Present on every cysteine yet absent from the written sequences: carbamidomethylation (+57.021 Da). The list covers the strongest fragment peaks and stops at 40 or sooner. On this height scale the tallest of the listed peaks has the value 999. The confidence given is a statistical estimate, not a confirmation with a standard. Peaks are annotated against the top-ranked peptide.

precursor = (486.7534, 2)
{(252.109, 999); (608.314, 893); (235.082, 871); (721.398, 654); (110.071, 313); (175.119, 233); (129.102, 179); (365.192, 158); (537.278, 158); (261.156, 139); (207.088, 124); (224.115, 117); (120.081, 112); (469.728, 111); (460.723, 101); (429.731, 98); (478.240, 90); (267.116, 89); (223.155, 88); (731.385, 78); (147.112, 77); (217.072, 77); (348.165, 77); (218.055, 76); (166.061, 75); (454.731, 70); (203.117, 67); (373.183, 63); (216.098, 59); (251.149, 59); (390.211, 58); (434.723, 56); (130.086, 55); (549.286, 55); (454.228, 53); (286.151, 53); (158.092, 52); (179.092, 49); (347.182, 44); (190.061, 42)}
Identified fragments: [(175.119, "y1 +R"), (390.211, "y3 +SQ"), (537.278, "y4 +F"), (608.314, "y5 +A"), (721.398, "y6 +I"), (429.731, "y7^2 +H"), (252.109, "b2 +NH"), (365.192, "b3 +I"), (158.092, "y1-17"), (286.151, "y2-17"), (373.183, "y3-17"), (235.082, "b2-17"), (347.182, "b3-18"), (348.165, "b3-17"), (224.115, "a2"), (478.240, "parent-17^2"), (216.098, "int(SQ)"), (223.155, "int(HI-28)"), (251.149, "int(HI)"), (110.071, "Imm-H"), (120.081, "Imm-F")]
What it could be: {"NHIAFSQR": 0.99}
Modified residues: none
Elemental formula: C42H65N15O12
Source protein: Transcobalamin-2 (TCO2, C0H8M3)
Protein positions: 137-144
Precursor neutral mass: 971.492 Da

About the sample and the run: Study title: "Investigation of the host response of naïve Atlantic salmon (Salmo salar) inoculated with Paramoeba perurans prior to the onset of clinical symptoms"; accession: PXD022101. The sample is from Salmo salar. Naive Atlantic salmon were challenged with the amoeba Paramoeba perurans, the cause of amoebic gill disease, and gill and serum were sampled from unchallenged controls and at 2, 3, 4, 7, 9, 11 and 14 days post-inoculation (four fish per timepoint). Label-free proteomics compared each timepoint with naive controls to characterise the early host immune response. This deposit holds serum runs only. Serum diluted in Tris/SDS buffer, reduced with DTT, FASP clean-up, iodoacetamide alkylation, trypsin digestion, C18 StageTip desalting; 60 min C18 nanoLC gradient, Q Exactive data-dependent top-12 HCD, label-free. Recorded for this sample: material: blood serum. Digestion was done with trypsin. Acquired on Q Exactive with HCD.